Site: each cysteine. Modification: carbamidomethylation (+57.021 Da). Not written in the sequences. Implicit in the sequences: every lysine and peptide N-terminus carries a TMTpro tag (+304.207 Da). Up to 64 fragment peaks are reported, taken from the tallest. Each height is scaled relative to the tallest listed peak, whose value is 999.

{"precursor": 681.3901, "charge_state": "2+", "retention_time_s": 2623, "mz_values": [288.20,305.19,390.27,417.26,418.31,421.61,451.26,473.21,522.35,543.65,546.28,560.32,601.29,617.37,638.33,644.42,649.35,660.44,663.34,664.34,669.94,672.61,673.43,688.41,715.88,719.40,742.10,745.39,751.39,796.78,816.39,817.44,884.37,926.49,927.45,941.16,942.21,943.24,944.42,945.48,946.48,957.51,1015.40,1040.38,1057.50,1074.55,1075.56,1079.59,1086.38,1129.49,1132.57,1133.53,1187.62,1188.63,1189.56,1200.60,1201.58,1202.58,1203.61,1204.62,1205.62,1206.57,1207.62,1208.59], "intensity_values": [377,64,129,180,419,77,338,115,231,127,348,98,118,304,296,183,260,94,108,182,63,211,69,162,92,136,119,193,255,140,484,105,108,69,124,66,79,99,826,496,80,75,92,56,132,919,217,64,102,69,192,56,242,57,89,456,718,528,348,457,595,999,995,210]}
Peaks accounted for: 288.20 -> y2; 390.27 -> a1; 417.26 -> y3; 418.31 -> b1; 546.28 -> y4 or b2; 617.37 -> b3; 660.44 -> a4; 672.61 -> parent-H2O++; 688.41 -> b4; 745.39 -> y6; 816.39 -> y7; 817.44 -> y7 M+1; 926.49 -> y8-H2O; 927.45 -> b6-H2O or y8-NH3; 944.42 -> y8; 1057.50 -> b7-NH3; 1074.55 -> b7; 1075.56 -> b7 M+1; 1187.62 -> b8; 1188.63 -> b8 M+1
Proposed sequence: LQAAQEELR
Confidence: 0.99
Monoisotopic mass: 1360.7635 Da
Precursor error: +1.6 ppm
Share of listed intensity explained: 36%
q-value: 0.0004
Precursor neutral mass: 1360.766 Da
Residues the ladder does not order: Q5-E6

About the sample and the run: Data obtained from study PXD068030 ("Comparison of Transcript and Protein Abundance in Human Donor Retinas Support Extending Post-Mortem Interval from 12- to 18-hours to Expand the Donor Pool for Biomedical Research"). Species sampled: Homo sapiens. Sample conditions: material: retina (macular punch inferior to fovea); mixed in multiplex: post-mortem interval 12 h and 18 h, 7 donors; fraction: high pH fraction 20% acetonitrile. Protease used: trypsin. Run on Orbitrap Eclipse, fragmented with CID. The fragment scans are low resolution (about ±0.5 m/z).